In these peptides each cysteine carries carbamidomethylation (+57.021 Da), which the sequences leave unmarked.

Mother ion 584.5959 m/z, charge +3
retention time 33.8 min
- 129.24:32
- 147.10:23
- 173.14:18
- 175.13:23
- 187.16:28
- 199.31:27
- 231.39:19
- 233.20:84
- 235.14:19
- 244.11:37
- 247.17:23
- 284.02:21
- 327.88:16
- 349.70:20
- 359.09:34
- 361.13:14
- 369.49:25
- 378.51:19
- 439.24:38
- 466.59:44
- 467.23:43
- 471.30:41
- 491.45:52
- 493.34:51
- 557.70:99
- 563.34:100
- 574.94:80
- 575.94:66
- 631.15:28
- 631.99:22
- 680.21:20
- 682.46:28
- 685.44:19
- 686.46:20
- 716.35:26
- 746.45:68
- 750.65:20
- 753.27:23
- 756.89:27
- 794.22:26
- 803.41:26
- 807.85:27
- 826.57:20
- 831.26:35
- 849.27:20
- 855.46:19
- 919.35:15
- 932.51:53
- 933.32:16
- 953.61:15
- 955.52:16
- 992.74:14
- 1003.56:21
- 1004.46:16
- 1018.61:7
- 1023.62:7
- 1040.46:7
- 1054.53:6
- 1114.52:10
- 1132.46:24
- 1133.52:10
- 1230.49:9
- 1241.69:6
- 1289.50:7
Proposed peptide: M[Oxidation]LDDEEATDNELRGK
Confidence: high
PTMs: oxidation on M1 | Chemical formula: C69H114N20O31S | Precursor mass error: -1.2 ppm | Measured neutral mass: 1750.766 Da | Order not fixed by the main ion series: M1-L2, N10-G14
Annotated peaks:
- 129.24:32 (y1-H2O)
- 147.10:23 (y1)
- 173.14:18 (?)
- 175.13:23 (?)
- 187.16:28 (y2-NH3)
- 199.31:27 (?)
- 231.39:19 (?)
- 233.20:84 (a2)
- 235.14:19 (?)
- 244.11:37 (?)
- 247.17:23 (?)
- 284.02:21 (?)
- 327.88:16 (?)
- 349.70:20 (?)
- 359.09:34 (?)
- 361.13:14 (?)
- 369.49:25 (?)
- 378.51:19 (y10³⁺)
- 439.24:38 (?)
- 466.59:44 (y8²⁺)
- 467.23:43 (?)
- 471.30:41 (?)
- 491.45:52 (b4)
- 493.34:51 (?)
- 557.70:99 (?)
- 563.34:100 (?)
- 574.94:80 (?)
- 575.94:66 (?)
- 631.15:28 (y11²⁺ or b11-H2O²⁺)
- 631.99:22 (?)
- 680.21:20 (?)
- 682.46:28 (?)
- 685.44:19 (?)
- 686.46:20 (?)
- 716.35:26 (y6)
- 746.45:68 (y13²⁺)
- 750.65:20 (?)
- 753.27:23 (?)
- 756.89:27 (?)
- 794.22:26 (?)
- 803.41:26 (?)
- 807.85:27 (?)
- 826.57:20 (?)
- 831.26:35 (y7)
- 849.27:20 (?)
- 855.46:19 (?)
- 919.35:15 (?)
- 932.51:53 (y8)
- 933.32:16 (y8+i)
- 953.61:15 (?)
- 955.52:16 (?)
- 992.74:14 (?)
- 1003.56:21 (y9)
- 1004.46:16 (y9+i)
- 1018.61:7 (b9-H2O)
- 1023.62:7 (?)
- 1040.46:7 (?)
- 1054.53:6 (?)
- 1114.52:10 (?)
- 1132.46:24 (y10 or b10-H2O)
- 1133.52:10 (?)
- 1230.49:9 (?)
- 1241.69:6 (?)
- 1289.50:7 (?)

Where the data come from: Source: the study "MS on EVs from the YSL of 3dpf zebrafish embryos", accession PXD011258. Organism of origin: Danio rerio. Sample conditions: material: extracellular vesicles. Digestion was done with trypsin. Instrument used: LTQ Orbitrap. Fragmentation used: HCD. Fragment masses are of low resolution, good to about 0.5 m/z.